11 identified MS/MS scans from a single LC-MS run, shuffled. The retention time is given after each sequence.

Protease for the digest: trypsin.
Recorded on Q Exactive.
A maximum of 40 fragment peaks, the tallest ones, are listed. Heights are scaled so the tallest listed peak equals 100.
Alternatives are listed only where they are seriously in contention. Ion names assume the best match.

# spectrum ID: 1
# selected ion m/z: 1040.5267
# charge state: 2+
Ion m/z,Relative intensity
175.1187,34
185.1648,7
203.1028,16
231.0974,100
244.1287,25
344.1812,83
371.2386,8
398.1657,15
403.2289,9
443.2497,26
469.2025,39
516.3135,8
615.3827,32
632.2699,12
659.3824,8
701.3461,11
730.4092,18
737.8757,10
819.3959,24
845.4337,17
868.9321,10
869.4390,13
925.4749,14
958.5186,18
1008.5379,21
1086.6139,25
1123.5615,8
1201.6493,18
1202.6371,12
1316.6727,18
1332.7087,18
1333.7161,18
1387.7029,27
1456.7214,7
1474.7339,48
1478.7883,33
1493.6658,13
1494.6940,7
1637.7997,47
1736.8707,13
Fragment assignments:
| m/z | ion |
|---|---|
| 175.12 | y_1 |
| 403.23 | y_3 |
| 516.31 | y_4 |
| 615.38 | y_5 |
| 730.41 | y_6 |
| 845.43 | y_7 |
| 958.52 | y_8 |
| 1086.61 | y_9 |
| 1201.65 | y_10 |
| 1316.67 | y_11 |
| 1387.70 | y_12 |
| 1474.73 | y_13 |
| 737.88 | y_13++ |
| 1637.80 | y_14 |
| 819.40 | y_14++ |
| 1736.87 | y_15 |
| 868.93 | y_15++ |
| 925.47 | y_16++ |
| 231.10 | b_2 |
| 344.18 | b_3 |
| 443.25 | b_4 |
| 1456.72 | y_13-H2O |
| 203.10 | a_2 |
| 244.13 | internal DK |
| 869.44 | y_15++ isotope |
Match: TEIVYSADDKLDDVILDR
Confidence: 99%
Recorded at 40.2 min

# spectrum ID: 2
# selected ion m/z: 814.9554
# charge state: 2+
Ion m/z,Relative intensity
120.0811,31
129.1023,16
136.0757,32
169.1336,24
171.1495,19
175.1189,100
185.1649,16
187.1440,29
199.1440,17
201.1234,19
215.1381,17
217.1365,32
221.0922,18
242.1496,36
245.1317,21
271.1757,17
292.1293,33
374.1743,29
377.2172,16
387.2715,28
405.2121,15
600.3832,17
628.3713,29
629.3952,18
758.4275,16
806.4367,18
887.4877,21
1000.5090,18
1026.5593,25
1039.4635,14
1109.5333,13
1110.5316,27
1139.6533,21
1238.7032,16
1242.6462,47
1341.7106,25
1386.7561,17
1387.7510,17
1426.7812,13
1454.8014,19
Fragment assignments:
| m/z | ion |
|---|---|
| 175.12 | y_1 |
| 387.27 | y_3 |
| 629.40 | y_5 |
| 758.43 | y_6 |
| 887.49 | y_7 |
| 628.37 | y_10++ |
| 245.13 | b_2 |
| 374.17 | b_3 |
| 1000.51 | b_8 |
| 1242.65 | b_10 |
| 1341.71 | b_11 |
| 1454.80 | b_12 |
| 271.18 | y_2-NH3 |
| 1026.56 | y_8-NH3 |
| 1139.65 | y_9-NH3 |
| 1238.70 | y_10-NH3 |
| 217.14 | a_2 |
| 806.44 | p-NH3++ |
Match: LMEVIREELEVIR
Confidence: 99%
Recorded at 46.4 min

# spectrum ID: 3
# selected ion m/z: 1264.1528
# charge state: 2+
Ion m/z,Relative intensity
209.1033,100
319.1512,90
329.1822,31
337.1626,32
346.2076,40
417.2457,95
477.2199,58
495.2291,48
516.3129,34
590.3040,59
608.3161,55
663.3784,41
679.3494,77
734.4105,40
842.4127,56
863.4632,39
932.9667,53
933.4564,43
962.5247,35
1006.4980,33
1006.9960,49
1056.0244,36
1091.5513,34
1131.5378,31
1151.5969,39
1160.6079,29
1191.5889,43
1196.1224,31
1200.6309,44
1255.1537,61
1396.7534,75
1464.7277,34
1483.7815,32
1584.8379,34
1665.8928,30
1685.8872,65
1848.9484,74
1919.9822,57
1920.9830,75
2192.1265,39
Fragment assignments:
| m/z | ion |
|---|---|
| 346.21 | y_3 |
| 417.25 | y_4 |
| 516.31 | y_5 |
| 663.38 | y_6 |
| 734.41 | y_7 |
| 863.46 | y_8 |
| 962.52 | y_9 |
| 1200.63 | y_11 |
| 1396.75 | y_13 |
| 1483.78 | y_14 |
| 1584.84 | y_15 |
| 1685.89 | y_16 |
| 1848.95 | y_17 |
| 1919.98 | y_18 |
| 209.10 | b_2 |
| 337.16 | b_3 |
| 495.23 | b_5 |
| 608.32 | b_6 |
| 679.35 | b_7 |
| 842.41 | b_8 |
| 1131.54 | b_11 |
| 1464.73 | b_14 |
| 932.97 | b_18++ |
| 1006.50 | b_19++ |
| 1056.02 | b_20++ |
| 1091.55 | b_21++ |
| 329.18 | y_3-NH3 |
| 1151.60 | y_22-NH3++ |
| 319.15 | b_3-H2O |
| 477.22 | b_5-H2O |
| 590.30 | b_6-H2O |
| 1255.15 | p-H2O++ |
| 1007.00 | b_19++ isotope |
| 1920.98 | y_18 isotope |
Match: HAQGTIAYTTSPVHTVEAFVAQAK
Confidence: 99%
Recorded at 42.0 min

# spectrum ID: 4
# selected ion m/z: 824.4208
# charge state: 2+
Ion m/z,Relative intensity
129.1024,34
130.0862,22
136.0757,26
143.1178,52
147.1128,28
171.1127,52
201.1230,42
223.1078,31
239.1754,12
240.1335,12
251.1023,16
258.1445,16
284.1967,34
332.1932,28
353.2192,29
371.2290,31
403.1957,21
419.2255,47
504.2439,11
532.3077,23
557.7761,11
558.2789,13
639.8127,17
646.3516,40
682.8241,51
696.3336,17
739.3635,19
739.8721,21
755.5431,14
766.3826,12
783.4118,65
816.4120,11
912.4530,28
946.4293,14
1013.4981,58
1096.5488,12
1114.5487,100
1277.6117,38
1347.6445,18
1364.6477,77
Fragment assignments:
| m/z | ion |
|---|---|
| 147.11 | y_1 |
| 332.19 | y_3 |
| 419.23 | y_4 |
| 532.31 | y_5 |
| 646.35 | y_6 |
| 783.41 | y_7 |
| 912.45 | y_8 |
| 1013.50 | y_9 |
| 1114.55 | y_10 |
| 557.78 | y_10++ |
| 1277.61 | y_11 |
| 1364.65 | y_12 |
| 682.82 | y_12++ |
| 739.36 | y_13++ |
| 171.11 | b_2 |
| 284.20 | b_3 |
| 371.23 | b_4 |
| 129.10 | y_1-H2O |
| 130.09 | y_1-NH3 |
| 258.14 | y_2-NH3 |
| 766.38 | y_7-NH3 |
| 353.22 | b_4-H2O |
| 143.12 | a_2 |
| 201.12 | internal IS |
| 223.11 | internal SY-CO |
| 251.10 | internal SY |
| 136.08 | immonium Y |
| 558.28 | y_10++ isotope |
Match: GLISYTTEHNLSGQK
Confidence: 99%
Recorded at 23.3 min

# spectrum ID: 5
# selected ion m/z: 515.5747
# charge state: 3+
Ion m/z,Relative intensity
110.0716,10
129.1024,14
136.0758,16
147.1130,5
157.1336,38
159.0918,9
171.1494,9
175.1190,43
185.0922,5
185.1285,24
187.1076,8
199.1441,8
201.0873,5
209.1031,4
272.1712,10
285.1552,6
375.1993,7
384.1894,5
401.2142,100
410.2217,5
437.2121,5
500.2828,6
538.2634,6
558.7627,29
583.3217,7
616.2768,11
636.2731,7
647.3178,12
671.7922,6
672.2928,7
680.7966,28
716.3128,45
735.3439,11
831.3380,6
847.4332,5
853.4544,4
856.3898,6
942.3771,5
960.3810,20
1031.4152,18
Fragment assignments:
| m/z | ion |
|---|---|
| 175.12 | y_1 |
| 401.21 | y_3 |
| 437.21 | y_7++ |
| 558.76 | y_9++ |
| 616.28 | y_10++ |
| 680.80 | y_11++ |
| 716.31 | y_12++ |
| 185.13 | b_2 |
| 672.29 | b_6 |
| 384.19 | y_3-NH3 |
| 856.39 | y_7-NH3 |
| 671.79 | y_11-H2O++ |
| 157.13 | a_2 |
| 201.09 | internal AE |
| 159.09 | immonium W |
Match: LAEDGWNSRDPER
Confidence: 99%
Recorded at 19.2 min

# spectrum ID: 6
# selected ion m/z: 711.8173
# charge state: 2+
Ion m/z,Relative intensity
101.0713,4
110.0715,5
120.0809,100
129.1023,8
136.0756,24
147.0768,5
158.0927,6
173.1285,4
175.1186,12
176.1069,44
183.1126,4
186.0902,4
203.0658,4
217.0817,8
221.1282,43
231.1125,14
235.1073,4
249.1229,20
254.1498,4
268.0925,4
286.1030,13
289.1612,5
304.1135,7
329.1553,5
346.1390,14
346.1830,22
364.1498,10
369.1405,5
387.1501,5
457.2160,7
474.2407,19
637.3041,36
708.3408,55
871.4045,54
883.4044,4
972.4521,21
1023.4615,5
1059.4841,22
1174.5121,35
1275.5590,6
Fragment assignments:
| m/z | ion |
|---|---|
| 175.12 | y_1 |
| 289.16 | y_3 |
| 346.18 | y_4 |
| 474.24 | y_5 |
| 637.30 | y_6 |
| 708.34 | y_7 |
| 871.40 | y_8 |
| 972.45 | y_9 |
| 1059.48 | y_10 |
| 1174.51 | y_11 |
| 1275.56 | y_12 |
| 249.12 | b_2 |
| 364.15 | b_3 |
| 158.09 | y_1-NH3 |
| 329.16 | y_4-NH3 |
| 457.22 | y_5-NH3 |
| 231.11 | b_2-H2O |
| 346.14 | b_3-H2O |
| 221.13 | a_2 |
| 203.07 | internal DS |
| 217.08 | internal TD |
| 235.11 | internal YA |
| 286.10 | internal TDS-H2O |
| 304.11 | internal TDS |
| 101.07 | immonium Q |
| 120.08 | immonium F |
| 136.08 | immonium Y |
Match: FTDSTYAYQGGGR
Confidence: 99%
Recorded at 20.1 min

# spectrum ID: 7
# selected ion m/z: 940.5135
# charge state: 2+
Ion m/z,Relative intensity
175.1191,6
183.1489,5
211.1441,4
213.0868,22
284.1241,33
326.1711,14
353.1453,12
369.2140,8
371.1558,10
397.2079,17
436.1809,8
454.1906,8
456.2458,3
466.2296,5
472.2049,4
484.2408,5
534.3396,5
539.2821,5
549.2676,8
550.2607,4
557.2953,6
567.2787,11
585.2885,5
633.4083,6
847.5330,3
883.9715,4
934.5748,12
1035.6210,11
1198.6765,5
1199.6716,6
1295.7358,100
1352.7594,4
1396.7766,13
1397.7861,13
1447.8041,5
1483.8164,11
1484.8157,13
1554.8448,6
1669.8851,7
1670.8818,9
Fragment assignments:
| m/z | ion |
|---|---|
| 175.12 | y_1 |
| 534.34 | y_4 |
| 633.41 | y_5 |
| 847.53 | y_7 |
| 934.57 | y_8 |
| 1035.62 | y_9 |
| 1198.68 | y_10 |
| 1295.74 | y_11 |
| 1396.78 | y_12 |
| 1483.82 | y_13 |
| 1554.84 | y_14 |
| 1669.89 | y_15 |
| 883.97 | y_16++ |
| 211.14 | b_2 |
| 326.17 | b_3 |
| 397.21 | b_4 |
| 484.24 | b_5 |
| 585.29 | b_6 |
| 466.23 | b_5-H2O |
| 567.28 | b_6-H2O |
| 183.15 | a_2 |
| 369.21 | a_4 |
| 456.25 | a_5 |
| 557.30 | a_6 |
| 213.09 | internal PD |
| 284.12 | internal PDA |
| 371.16 | internal PDAS |
| 472.20 | internal PDAST |
| 1199.67 | y_10 isotope |
| 1397.79 | y_12 isotope |
| 1484.82 | y_13 isotope |
| 1670.88 | y_15 isotope |
Match: LPDASTPYTSTIVFLVR
Confidence: 99%
Recorded at 53.3 min

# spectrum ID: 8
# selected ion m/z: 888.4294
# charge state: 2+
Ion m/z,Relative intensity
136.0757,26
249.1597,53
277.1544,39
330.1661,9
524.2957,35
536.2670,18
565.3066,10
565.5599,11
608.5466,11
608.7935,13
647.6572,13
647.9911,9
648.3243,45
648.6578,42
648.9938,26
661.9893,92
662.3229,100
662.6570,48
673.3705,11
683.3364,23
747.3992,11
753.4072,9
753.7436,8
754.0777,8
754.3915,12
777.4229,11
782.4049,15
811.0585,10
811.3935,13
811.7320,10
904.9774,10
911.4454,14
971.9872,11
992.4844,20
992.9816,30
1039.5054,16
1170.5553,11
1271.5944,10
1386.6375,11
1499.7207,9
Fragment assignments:
| m/z | ion |
|---|---|
| 536.27 | y_5 |
| 683.34 | y_6 |
| 782.40 | y_7 |
| 911.45 | y_8 |
| 1039.51 | y_9 |
| 1170.56 | y_10 |
| 1271.59 | y_11 |
| 1499.72 | y_13 |
| 277.15 | b_2 |
| 249.16 | a_2 |
| 330.17 | internal LDT |
| 136.08 | immonium Y |
Match: LYLDTMQEVFSNTSK
Confidence: 99%
Recorded at 46.4 min

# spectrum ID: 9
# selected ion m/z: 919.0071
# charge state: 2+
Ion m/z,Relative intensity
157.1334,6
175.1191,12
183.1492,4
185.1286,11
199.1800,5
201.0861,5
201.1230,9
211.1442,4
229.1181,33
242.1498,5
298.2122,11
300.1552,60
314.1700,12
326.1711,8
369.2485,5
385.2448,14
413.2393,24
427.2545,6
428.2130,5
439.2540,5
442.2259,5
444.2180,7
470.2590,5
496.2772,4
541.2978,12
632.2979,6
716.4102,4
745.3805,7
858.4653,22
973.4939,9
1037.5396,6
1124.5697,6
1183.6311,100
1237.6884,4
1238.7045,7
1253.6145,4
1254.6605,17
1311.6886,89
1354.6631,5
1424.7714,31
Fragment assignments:
| m/z | ion |
|---|---|
| 175.12 | y_1 |
| 444.22 | y_4 |
| 632.30 | y_6 |
| 745.38 | y_7 |
| 858.47 | y_8 |
| 973.49 | y_9 |
| 1183.63 | y_11 |
| 1254.66 | y_12 |
| 1311.69 | y_13 |
| 1424.77 | y_14 |
| 229.12 | b_2 |
| 300.16 | b_3 |
| 413.24 | b_4 |
| 201.12 | a_2 |
| 385.24 | a_4 |
| 183.15 | internal PI-CO |
| 201.09 | internal EA |
| 211.14 | internal PI |
| 242.15 | internal IGA |
| 314.17 | internal EAL |
| 326.17 | internal PID |
| 427.25 | internal EALI |
| 439.25 | internal PIDI |
Match: VEALIGAPIDIISTGPDR
Confidence: 99%
Probably mixed in: AIIALTESGYTPLIMSR, charge 2, m/z 918.50; its peaks: b_2 185.13, b_3 298.21, b_4 369.25, y_6 716.41, y_9 1037.54, y_10 1124.57, y_11 1253.61, y_12 1354.66
Recorded at 49.4 min

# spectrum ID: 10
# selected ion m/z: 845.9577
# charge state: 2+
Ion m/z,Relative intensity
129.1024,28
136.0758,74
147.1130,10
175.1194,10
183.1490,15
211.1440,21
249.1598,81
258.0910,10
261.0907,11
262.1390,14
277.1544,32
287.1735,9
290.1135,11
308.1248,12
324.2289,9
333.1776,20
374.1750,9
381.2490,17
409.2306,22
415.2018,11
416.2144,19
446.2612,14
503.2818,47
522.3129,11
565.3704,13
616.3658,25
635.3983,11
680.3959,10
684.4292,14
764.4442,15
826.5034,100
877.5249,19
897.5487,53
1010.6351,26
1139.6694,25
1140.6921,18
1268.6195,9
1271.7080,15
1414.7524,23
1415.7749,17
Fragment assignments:
| m/z | ion |
|---|---|
| 147.11 | y_1 |
| 262.14 | y_2 |
| 333.18 | y_3 |
| 446.26 | y_4 |
| 503.28 | y_5 |
| 616.37 | y_6 |
| 826.50 | y_8 |
| 897.55 | y_9 |
| 1010.64 | y_10 |
| 1139.67 | y_11 |
| 1414.75 | y_14 |
| 277.15 | b_2 |
| 129.10 | y_1-H2O |
| 249.16 | a_2 |
| 183.15 | internal PL-CO |
| 211.14 | internal PL |
| 261.09 | internal ME |
| 290.11 | internal YGS-H2O |
| 308.12 | internal YGS |
| 324.23 | internal PLI |
| 374.18 | internal MEL |
| 381.25 | internal PLIG |
| 565.37 | internal PLIGLA |
| 136.08 | immonium Y |
Match: LYGSMELAPLIGLADK
Confidence: 99%
Recorded at 54.9 min

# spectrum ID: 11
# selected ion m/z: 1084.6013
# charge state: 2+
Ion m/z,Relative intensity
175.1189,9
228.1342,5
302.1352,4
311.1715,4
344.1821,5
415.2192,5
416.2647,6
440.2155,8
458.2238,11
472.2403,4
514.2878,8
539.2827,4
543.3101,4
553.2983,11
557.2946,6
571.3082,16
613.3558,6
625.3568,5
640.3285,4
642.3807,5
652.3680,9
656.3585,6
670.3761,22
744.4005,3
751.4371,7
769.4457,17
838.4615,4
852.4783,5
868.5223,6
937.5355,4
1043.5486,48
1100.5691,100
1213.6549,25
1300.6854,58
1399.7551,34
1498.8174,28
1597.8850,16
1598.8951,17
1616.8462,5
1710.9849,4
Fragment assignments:
| m/z | ion |
|---|---|
| 175.12 | y_1 |
| 416.26 | y_3 |
| 744.40 | y_6 |
| 1043.55 | y_9 |
| 1100.57 | y_10 |
| 1213.65 | y_11 |
| 1300.69 | y_12 |
| 1399.76 | y_13 |
| 1498.82 | y_14 |
| 1597.89 | y_15 |
| 1710.98 | y_16 |
| 228.13 | b_3 |
| 458.22 | b_5 |
| 571.31 | b_6 |
| 670.38 | b_7 |
| 769.45 | b_8 |
| 311.17 | b_4-H2O |
| 440.22 | b_5-H2O |
| 553.30 | b_6-H2O |
| 652.37 | b_7-H2O |
| 751.44 | b_8-H2O |
| 937.54 | b_10-H2O |
| 543.31 | a_6 |
| 642.38 | a_7 |
| 302.14 | internal ATE |
| 344.18 | internal TEI |
| 415.22 | internal ATEI |
| 1598.90 | y_15 isotope |
Match: GVATEIVVVSIGPTTAQEQLR
Confidence: 99%
Recorded at 43.9 min